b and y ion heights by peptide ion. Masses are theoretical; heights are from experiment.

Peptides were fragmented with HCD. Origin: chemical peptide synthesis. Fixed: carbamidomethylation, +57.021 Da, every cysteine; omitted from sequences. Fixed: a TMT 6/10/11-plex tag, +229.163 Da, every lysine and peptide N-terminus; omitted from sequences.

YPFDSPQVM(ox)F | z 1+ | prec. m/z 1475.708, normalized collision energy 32
166.09	1	y1
313.12	1	y2
393.23	41	b1
412.19	1	y3
490.29	4	b2
637.30	7	y5
752.38	100	b4
839.41	35	b5
936.47	3	b6
1064.53	26	b7
1083.48	7	y9
1163.59	21	b8
1310.63	2	b9

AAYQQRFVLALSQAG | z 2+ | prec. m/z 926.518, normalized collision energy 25
275.14	5	y3
301.21	11	b1
362.17	7	y4
372.24	9	b2
546.29	5	y6
597.34	5	b8++
653.88	11	b9++
659.37	5	y7
689.40	20	b10++
745.94	40	b11++
789.45	28	b12++
853.48	84	b13++
889.00	100	b14++
905.51	6	y9
1193.66	6	b8
1306.75	7	b9
1480.79	7	y13
1490.87	8	b11
1551.83	8	y14

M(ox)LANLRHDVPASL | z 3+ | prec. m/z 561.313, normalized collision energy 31
110.07	3	Imm-H
132.10	13	y1
219.13	29	y2
290.17	1	y3
377.21	2	b1
387.22	28	y4
472.78	2	b6++
486.29	2	y5
490.29	2	b2
541.31	7	b7++
598.82	88	b8++
648.36	100	b9++
675.37	2	b4
696.88	6	b10++
732.40	32	b11++
775.92	10	b12++